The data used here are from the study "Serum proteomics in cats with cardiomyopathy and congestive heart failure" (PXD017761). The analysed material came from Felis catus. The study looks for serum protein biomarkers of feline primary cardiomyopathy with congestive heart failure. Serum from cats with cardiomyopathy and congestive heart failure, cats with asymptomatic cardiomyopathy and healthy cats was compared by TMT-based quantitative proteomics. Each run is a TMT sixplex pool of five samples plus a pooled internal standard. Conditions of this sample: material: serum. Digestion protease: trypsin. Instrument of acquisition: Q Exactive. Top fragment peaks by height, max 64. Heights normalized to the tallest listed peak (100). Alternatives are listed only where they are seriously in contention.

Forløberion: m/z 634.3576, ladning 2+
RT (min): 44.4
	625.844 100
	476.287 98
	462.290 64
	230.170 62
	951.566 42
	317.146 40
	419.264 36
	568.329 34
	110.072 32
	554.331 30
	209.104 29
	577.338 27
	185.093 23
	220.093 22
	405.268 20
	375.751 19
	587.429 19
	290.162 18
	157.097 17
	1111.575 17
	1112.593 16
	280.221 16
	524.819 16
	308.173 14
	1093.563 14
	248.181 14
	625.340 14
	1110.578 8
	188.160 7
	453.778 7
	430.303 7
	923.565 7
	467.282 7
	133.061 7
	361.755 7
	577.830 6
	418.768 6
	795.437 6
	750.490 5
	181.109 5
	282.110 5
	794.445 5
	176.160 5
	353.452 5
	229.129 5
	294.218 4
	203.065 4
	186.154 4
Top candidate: (tmt)-K(tmt)YSNPSN (confidence 0.95)
PTMs: a TMT 6/10/11-plex tag on the N-terminus and a TMT 6/10/11-plex tag on K1
Mass error: +2.6 ppm
Share of listed intensity explained: 52%
Protein match: Alpha-2-macroglobulin (A2M, A0ABI7YCN6)
Residues: 260-266
Organism: Felis catus
Cleavage: one end was not made by the enzyme
Annotation: 625.844 (precursor-NH3(2+)), 476.287 (b4(2+)), 230.170 (whole tag), 951.566 (b4), 317.146 (y3), 568.329 (b6(2+)), 185.093 (PS internal), 220.093 (y2), 587.429 (b1), 157.097 (PS-CO internal), 524.819 (b5(2+)), 923.565 (a4), 467.282 (b4-H2O(2+)), 133.061 (y1), 750.490 (b2), 203.065 (y2-NH3)